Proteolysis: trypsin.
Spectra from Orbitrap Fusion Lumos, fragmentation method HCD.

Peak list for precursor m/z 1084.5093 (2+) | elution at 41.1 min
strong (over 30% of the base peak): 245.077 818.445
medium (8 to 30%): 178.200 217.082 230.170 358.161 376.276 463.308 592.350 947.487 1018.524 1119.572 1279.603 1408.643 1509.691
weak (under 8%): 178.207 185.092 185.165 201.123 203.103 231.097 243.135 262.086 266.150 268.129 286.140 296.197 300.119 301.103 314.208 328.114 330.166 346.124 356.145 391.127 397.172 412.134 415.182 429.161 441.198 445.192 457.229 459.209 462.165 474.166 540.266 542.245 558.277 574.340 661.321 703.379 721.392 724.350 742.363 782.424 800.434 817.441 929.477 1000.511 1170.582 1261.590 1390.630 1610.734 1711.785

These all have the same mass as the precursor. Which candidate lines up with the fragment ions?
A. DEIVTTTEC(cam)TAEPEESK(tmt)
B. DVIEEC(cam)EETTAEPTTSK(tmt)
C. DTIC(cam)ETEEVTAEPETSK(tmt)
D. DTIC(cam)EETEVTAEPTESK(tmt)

DEIVTTTEC(cam)TAEPEESK(tmt), option A. Match counts for b and y ions: 17 for A, 4 for B, 4 for C and 5 for D.

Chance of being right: 99%
Assigned peaks:
818.45 y5
245.08 b2
358.16 b3
947.49 y6
1018.52 y7
463.31 y2
1279.60 y9
592.35 y3
1119.57 y8
217.08 a2
1408.64 y10
230.17 intact tag
376.28 y1
1509.69 y11
929.48 y6-H2O
1711.79 y13
457.23 b4
800.43 y5-H2O
185.09 int. TT-H2O
1610.73 y12
201.12 int. VT
558.28 b5
721.39 y4
346.12 int. EES
330.17 a3
1261.59 y9-H2O
1390.63 y10-H2O
1000.51 y7-H2O
462.17 int. EC(cam)TA
742.36 b7-H2O
296.20 int. IVT-H2O
540.27 b5-H2O
391.13 int. TEC(cam)
314.21 int. IVT
231.10 int. TE
703.38 y4-H2O
203.10 int. TT
262.09 int. C(cam)T
356.15 int. EPE
328.11 int. EES-H2O
243.14 int. EI
574.34 y3-H2O